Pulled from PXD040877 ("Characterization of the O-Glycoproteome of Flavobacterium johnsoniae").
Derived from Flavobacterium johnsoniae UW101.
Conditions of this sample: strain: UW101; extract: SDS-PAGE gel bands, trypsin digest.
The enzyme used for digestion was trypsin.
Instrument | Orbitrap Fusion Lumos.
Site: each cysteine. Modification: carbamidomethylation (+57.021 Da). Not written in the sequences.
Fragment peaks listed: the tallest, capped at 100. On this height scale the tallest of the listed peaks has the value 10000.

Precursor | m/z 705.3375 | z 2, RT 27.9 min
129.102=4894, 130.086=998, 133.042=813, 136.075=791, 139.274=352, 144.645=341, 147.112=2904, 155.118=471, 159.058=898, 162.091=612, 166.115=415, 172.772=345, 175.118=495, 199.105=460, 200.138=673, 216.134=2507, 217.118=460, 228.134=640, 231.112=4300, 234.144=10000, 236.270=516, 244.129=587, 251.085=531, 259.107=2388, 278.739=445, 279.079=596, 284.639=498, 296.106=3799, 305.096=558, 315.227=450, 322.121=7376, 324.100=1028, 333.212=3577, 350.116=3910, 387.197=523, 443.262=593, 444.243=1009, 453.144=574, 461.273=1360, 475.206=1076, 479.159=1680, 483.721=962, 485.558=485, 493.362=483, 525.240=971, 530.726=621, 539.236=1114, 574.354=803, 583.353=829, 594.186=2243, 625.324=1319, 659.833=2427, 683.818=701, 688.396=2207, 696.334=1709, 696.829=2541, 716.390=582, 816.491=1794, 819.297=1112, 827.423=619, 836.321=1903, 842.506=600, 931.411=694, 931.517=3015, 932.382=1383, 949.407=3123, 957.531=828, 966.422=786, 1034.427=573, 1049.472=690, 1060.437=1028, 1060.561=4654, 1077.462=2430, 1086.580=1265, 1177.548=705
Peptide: [Delta:H(2)C(2)]-CYEDKNLQVSK
Probability: 45%
Assignments:
mz,ion
129.102,y1-H2O
130.086,y1-NH3
133.042,imm C(cam)
136.075,imm Y
147.112,y1
159.058,a1
200.138,internal-NL-CO
216.134,y2-H2O
217.118,y2-NH3
228.134,internal-NL
234.144,y2
244.129,internal-DK
322.121,a2
333.212,y3
350.116,b2
443.262,y4-H2O
444.243,y4-NH3
461.273,y4
475.206,b7++
479.159,b3
530.726,b8-NH3++
539.236,b8++
574.354,y5
594.186,b4
688.396,y6
696.334,parent-H2O++
696.829,parent-NH3++
816.491,y7
819.297,b6-NH3
836.321,b6
931.517,y8
932.382,b7-NH3
949.407,b7
1049.472,a8
1060.437,b8-NH3
1060.561,y9
1077.462,b8